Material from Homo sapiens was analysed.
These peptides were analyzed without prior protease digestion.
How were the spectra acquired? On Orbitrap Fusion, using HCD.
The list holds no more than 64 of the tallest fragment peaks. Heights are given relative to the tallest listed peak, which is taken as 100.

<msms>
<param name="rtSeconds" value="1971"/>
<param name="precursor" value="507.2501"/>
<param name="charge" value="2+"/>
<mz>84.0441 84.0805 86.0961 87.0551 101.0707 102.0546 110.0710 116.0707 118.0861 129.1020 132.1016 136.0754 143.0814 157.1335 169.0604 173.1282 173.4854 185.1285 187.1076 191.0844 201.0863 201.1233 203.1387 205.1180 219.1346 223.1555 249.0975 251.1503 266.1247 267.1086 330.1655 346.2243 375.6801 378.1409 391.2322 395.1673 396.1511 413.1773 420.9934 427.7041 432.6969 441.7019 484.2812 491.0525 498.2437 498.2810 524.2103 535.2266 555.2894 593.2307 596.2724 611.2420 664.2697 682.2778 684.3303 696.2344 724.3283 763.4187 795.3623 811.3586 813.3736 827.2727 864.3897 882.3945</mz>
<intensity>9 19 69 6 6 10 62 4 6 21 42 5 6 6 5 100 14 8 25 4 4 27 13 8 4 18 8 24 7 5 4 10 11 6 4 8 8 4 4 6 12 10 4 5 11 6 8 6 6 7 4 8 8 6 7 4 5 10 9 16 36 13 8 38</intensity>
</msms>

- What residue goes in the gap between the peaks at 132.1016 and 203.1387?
  The residue mass of alanine (A) is 71.0371, which matches the gap of 71.0371.

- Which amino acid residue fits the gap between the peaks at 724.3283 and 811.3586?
  The distance between the peaks is 87.0303, which fits the residue mass of serine (S), 87.0320.

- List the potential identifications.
  1) SLEEHQSAL | 0.99

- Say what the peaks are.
  132.1016 y1, 203.1387 y2, 555.2894 y5, 684.3303 y6, 813.3736 y7, 201.1233 b2, 330.1655 b3, 596.2724 b5, 724.3283 b6, 811.3586 b7, 882.3945 b8, 441.7019 b8++, 185.1285 y2-H2O, 795.3623 y7-H2O, 864.3897 b8-H2O, 432.6969 b8-H2O++, 173.1282 a2, 498.2437 precursor-H2O++, 249.0975 int EH-H2O, 266.1247 int HQ, 267.1086 int EH, 378.1409 int EEH-H2O, 395.1673 int EHQ, 396.1511 int EEH, 524.2103 int EEHQ, 84.0441 immonium E-H2O, 86.0961 immonium L/I, 101.0707 immonium Q, 102.0546 immonium E, 110.0710 immonium H